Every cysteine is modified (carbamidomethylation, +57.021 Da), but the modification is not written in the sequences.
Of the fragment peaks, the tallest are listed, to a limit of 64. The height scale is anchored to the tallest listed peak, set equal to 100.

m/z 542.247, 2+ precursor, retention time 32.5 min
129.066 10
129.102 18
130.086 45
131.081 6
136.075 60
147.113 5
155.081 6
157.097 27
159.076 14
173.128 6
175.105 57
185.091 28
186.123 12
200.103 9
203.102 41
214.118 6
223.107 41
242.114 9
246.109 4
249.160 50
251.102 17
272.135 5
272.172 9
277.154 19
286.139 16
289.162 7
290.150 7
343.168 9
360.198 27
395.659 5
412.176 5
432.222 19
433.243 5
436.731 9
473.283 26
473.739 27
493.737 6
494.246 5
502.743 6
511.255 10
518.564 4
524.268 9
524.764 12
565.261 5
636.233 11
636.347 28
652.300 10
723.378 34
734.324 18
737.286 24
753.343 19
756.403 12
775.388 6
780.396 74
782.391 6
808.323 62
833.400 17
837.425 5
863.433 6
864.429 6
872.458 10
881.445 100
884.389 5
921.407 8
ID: AGAMTSAMSEK
Estimated probability: 0.90
PTMs: none
Molecular formula: C42H74N12O17S2
Theoretical neutral mass: 1082.4736 Da
Cleavages seen: 7 of 10
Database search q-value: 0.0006
Assigned peaks: 129.07: b2, 129.10: y1-18, 130.09: y1-17, 147.11: y1, 200.10: b3, 565.26: y5, 652.30: y6, 753.34: y7, 808.32: b9, 884.39: y8
Looks chimeric with: TTTGSYIANR (2+), giving 203.10: b2, 289.16: y2, 360.20: y3, 473.28: y4, 636.35: y5, 723.38: y6, 780.40: y7, 881.45: y8

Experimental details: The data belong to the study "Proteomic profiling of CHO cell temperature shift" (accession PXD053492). The origin of the sample is Cricetulus griseus. Experimental condition: strain: CHO-K1 (monoclonal antibody producing); material: cells; medium: SFM-II; treatment: temperature shift to 31 °C. The proteins underwent trypsin digestion. Instrument and fragmentation method: Orbitrap Eclipse, HCD.